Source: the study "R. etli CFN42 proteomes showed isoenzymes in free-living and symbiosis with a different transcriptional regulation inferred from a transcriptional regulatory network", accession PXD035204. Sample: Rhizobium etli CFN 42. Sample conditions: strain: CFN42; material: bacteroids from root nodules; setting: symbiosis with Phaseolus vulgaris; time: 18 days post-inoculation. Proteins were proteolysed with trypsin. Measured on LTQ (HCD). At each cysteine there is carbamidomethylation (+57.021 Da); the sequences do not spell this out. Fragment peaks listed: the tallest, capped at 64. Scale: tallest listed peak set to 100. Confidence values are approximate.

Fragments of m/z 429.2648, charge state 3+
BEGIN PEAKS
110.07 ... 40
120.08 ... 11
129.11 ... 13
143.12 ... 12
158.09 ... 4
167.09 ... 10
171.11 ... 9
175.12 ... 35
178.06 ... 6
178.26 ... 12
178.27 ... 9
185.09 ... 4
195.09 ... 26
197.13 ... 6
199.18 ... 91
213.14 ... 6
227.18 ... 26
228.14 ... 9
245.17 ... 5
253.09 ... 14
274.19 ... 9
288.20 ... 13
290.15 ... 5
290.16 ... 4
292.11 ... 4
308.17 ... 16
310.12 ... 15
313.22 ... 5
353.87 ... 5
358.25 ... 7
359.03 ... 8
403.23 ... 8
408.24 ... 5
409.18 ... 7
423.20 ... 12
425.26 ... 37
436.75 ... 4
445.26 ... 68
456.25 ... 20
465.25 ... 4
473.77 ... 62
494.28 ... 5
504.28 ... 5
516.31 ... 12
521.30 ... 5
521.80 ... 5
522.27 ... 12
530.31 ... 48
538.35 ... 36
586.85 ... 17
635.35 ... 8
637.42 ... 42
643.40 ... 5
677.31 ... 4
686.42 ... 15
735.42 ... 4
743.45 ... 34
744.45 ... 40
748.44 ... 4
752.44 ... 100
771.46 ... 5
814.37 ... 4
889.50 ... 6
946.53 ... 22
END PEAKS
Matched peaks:
immonium H	110.07
int LG-CO	143.12
y1-NH3+	158.09
int GH-CO	167.09
int LG	171.11
y1+	175.12
int GH	195.09
a2+	199.18
y3++	213.14
b2+	227.18
int HD	253.09
y2+	288.20
int LGH	308.17
int GHD	310.12
y9+++	353.87
y3-NH3+	408.24
int GHDV	409.18
int LGHD	423.20
y3+	425.26
y7-NH3++	436.75
y7++	445.26
y8-NH3++	465.25
y8++	473.77
y9-H2O++	521.30
y9-H2O++ 13C	521.80
y9++	530.31
y4+	538.35
y10++	586.85
y5+	637.42
p++	643.40
y6-NH3+	735.42
b7+	748.44
y6+	752.44
y7+	889.50
y8+	946.53
Interpretation: LLLGHDVIHLR
Confidence: confident
Close rivals: none
Formula: C59H100N18O14 | Calculated monoisotopic mass: 1284.7666 Da | Intensity explained: 74% | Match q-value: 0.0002 | Source protein: Hypothetical conserved protein (RHE_CH01242, Q2KAT9) | Precursor neutral mass: 1284.773 Da | Order not shown by the fragments: none